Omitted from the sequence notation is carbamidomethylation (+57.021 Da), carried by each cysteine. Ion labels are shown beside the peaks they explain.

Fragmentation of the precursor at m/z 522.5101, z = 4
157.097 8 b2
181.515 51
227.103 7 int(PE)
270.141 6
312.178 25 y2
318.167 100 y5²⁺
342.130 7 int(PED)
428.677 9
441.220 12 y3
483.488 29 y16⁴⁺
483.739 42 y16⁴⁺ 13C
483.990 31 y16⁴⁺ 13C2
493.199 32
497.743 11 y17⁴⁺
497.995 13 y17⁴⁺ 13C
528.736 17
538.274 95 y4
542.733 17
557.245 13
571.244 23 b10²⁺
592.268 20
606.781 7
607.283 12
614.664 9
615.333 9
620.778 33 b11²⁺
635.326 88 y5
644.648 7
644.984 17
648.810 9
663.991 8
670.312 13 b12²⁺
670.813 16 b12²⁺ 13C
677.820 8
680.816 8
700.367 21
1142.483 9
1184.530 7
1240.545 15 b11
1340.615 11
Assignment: VGPEDEFTHEVVLPPEHR (90%)
Molecular formula: C93H139N25O30; Calculated monoisotopic mass: 2086.0120 Da; Mass error: -0.3 ppm; Explained intensity: 65%; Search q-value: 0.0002; Source protein: Calponin-homology (CH) domain-containing protein (CHLRE_17g704300v5, A0A2K3CP55); Protein positions: 2684-2701; Taxon: Chlamydomonas reinhardtii

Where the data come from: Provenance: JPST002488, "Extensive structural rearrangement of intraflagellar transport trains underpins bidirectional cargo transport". Organism of origin: Chlamydomonas reinhardtii. Experimental condition: strain: CC-4422 (dhc1b-3, mt+); genotype: dhc1b-3 temperature-sensitive dynein-2 heavy chain mutant; material: cilia; treatment: 34 °C for 10 hours, in situ DSSO cross-linking; medium: Tris-acetate-phosphate (TAP); extract: DSSO cross-linked peptides, size exclusion chromatography fraction; fraction: SEC C4. The protease used was trypsin. Mass spectrometer: Orbitrap Eclipse.